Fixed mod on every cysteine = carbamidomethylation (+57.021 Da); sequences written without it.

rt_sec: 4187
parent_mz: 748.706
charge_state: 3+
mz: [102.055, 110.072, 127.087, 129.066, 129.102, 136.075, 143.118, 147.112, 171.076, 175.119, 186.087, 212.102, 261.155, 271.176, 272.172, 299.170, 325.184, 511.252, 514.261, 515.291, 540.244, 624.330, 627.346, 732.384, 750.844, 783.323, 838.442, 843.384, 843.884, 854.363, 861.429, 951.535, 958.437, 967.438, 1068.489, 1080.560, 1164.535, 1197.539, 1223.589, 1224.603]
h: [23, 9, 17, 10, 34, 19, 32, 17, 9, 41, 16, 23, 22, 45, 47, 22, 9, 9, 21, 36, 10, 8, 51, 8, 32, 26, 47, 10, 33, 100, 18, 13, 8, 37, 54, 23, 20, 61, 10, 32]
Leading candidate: IREDLPNLESSEETEQINK
Estimated confidence: 0.99
Not ruled out: none
PTMs: none
Elemental formula: C93H154N26O38
Theoretical neutral mass: 2243.0917 Da
Cleavages seen: 8 of 18
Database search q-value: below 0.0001
Protein's organism: Homo sapiens
Peaks accounted for:
627.35	b(5)
838.44	b(7)
129.10	y(1)-H2O
102.06	imm. E
1080.56	b(9)
261.16	y(2)
514.26	b(4)
1164.54	y(10)
861.43	y(7)
127.09	b(2)-NH3^2
147.11	y(1)
325.18	LPN internal
732.38	y(6)

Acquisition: This sample is of Homo sapiens origin. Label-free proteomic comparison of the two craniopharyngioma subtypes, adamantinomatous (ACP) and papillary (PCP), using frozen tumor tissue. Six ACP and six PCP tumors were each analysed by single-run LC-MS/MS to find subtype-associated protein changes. Sample conditions: material: tumor tissue; clinical group: papillary craniopharyngioma. The proteins underwent trypsin digestion. Data were collected with HCD fragmentation on Q Exactive Plus.